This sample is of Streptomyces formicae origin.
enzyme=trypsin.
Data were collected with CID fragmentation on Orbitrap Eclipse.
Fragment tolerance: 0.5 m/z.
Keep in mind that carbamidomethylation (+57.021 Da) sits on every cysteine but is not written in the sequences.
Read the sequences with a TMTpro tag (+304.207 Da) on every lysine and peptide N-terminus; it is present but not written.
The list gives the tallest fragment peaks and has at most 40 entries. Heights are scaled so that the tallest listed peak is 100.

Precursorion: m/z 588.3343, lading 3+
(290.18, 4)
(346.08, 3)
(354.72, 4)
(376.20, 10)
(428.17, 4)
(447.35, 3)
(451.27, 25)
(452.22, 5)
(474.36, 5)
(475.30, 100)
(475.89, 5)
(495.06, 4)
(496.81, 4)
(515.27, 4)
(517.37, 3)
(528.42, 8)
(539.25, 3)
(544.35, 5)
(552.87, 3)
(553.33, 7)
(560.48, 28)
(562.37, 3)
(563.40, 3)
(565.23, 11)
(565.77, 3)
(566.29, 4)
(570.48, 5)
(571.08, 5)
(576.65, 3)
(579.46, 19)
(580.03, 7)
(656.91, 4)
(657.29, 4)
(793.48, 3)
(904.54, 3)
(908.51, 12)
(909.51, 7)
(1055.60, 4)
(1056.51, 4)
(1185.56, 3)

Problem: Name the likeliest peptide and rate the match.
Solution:
#1 LFDLDFEQK (confidence 0.99)

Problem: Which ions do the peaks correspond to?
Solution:
451.27	y1
579.46	y2
908.51	b5
565.23	b2
528.42	b6(2+)
909.51	b5 isotope
452.22	y1 isotope
290.18	y2(2+)
656.91	b8(2+)
1055.60	b6
428.17	y4(2+)
354.72	y3(2+)
793.48	b4
562.37	y2-NH3